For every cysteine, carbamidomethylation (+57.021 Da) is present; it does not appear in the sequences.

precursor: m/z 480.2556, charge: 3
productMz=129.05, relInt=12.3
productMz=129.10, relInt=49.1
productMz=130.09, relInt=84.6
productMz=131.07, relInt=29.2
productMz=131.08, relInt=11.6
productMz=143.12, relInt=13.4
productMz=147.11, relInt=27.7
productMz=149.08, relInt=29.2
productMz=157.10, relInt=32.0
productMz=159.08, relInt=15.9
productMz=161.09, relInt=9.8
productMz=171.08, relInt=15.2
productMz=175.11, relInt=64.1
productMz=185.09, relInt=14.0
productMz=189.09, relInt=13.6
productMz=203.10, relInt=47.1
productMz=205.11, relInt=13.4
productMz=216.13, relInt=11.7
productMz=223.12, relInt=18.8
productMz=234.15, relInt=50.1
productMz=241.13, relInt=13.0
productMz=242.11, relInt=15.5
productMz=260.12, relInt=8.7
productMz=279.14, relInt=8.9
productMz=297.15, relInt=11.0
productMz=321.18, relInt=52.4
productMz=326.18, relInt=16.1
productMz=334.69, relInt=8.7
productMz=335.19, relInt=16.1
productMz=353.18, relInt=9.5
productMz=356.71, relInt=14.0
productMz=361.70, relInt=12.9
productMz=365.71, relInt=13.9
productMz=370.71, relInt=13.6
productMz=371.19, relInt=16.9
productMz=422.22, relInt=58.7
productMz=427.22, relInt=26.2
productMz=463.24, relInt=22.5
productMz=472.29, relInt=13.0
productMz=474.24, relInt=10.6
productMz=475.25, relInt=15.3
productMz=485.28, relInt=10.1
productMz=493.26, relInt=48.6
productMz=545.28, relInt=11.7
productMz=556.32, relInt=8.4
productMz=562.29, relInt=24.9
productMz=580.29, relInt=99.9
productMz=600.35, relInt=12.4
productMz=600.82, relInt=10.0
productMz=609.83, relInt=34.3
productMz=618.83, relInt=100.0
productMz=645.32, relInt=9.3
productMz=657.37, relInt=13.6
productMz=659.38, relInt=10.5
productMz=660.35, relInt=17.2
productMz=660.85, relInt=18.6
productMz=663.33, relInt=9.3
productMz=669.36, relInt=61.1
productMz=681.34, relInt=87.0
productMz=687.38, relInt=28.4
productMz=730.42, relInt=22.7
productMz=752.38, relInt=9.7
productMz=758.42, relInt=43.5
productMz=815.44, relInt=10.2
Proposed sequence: TTLRQSATSATSSK
Conf.: 0.99
Also possible: none close
Mods: none
Cleavages seen: 13 of 13
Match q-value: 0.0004
Protein: Inositol 1,4,5-trisphosphate-gated calcium channel ITPR2 (Itpr2, Q9Z329)
Neutral mass: 1437.745 Da
Order taken from the database: none
Assigned peaks:
m/z 129.10: y1-H2O
m/z 130.09: y1-NH3
m/z 131.08: int(SA-CO)
m/z 147.11: y1
m/z 159.08: int(SA)
m/z 161.09: y3^2
m/z 171.08: int(TS-H2O)
m/z 175.11: a2
m/z 185.09: b2-H2O
m/z 189.09: int(TS)
m/z 203.10: b2
m/z 216.13: y2-H2O
m/z 234.15: y2
m/z 242.11: int(SAT-H2O)
m/z 260.12: int(SAT)
m/z 321.18: y3
m/z 335.19: b6-H2O^2
m/z 370.71: b7-H2O^2
m/z 371.19: b7-NH3^2
m/z 422.22: y4
m/z 472.29: b4
m/z 475.25: y5-H2O
m/z 485.28: int(LRQS)
m/z 493.26: y5
m/z 562.29: y11^2
m/z 580.29: y6
m/z 600.35: b5
m/z 609.83: y12-H2O^2
m/z 618.83: y12^2
m/z 659.38: a6
m/z 660.35: y13-H2O^2
m/z 660.85: y13-H2O^2 13C
m/z 663.33: y7-H2O
m/z 669.36: y13^2
m/z 681.34: y7
m/z 687.38: b6
m/z 730.42: a7
m/z 752.38: y8
m/z 758.42: b7

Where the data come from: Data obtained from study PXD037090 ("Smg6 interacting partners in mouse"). This one is from Mus musculus. Conditions of this sample: material: testis lysate; treatment: immunoprecipitation with anti-SMG7. Protein digestion was performed with trypsin. Spectra were recorded on LTQ Orbitrap Elite using HCD fragmentation.